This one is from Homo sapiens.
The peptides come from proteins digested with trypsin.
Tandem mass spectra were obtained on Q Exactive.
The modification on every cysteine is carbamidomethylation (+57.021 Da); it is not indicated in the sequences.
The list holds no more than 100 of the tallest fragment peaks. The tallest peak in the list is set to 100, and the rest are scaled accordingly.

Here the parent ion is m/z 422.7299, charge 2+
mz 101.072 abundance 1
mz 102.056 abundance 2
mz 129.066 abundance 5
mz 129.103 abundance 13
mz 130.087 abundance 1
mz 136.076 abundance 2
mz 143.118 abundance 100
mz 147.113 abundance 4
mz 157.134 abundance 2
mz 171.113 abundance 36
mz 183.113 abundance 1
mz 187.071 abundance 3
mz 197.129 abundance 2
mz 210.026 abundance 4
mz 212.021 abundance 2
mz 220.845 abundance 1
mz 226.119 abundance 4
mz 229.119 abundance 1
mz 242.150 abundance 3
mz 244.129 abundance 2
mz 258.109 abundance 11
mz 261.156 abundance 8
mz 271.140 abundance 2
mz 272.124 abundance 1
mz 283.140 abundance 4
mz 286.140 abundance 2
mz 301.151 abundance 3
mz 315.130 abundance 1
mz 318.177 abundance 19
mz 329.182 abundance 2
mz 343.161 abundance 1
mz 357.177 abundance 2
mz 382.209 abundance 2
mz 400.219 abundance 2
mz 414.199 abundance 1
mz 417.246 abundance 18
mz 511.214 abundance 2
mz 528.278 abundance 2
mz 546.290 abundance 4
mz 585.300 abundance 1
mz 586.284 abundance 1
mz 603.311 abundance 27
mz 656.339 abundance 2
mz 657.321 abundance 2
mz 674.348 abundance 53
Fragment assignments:
AG-CO internal 101.07
imm(E) 102.06
AG internal 129.07
y1-H2O+ 129.10
y1-NH3+ 130.09
a2+ 143.12
y1+ 147.11
b2+ 171.11
GE internal 187.07
EV internal 229.12
b3+ 242.15
y2-NH3+ 244.13
AGE internal 258.11
y2+ 261.16
VGN internal 271.14
GEV internal 286.14
y3-NH3+ 301.15
y3+ 318.18
GEVG internal 343.16
AGEV internal 357.18
y4-NH3+ 400.22
y4+ 417.25
y5-H2O+ 528.28
y5+ 546.29
y6-H2O+ 585.30
y6-NH3+ 586.28
y6+ 603.31
y7-H2O+ 656.34
y7-NH3+ 657.32
y7+ 674.35
Match: GLAGEVGNK (99%)
Elemental formula: C35H61N11O13
Calculated monoisotopic mass: 843.4450 Da
Mass error: +0.3 ppm
Bond coverage: 7 of 8
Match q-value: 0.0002
Observed mass: 843.445 Da
Order not fixed by the main ion series: G1-L2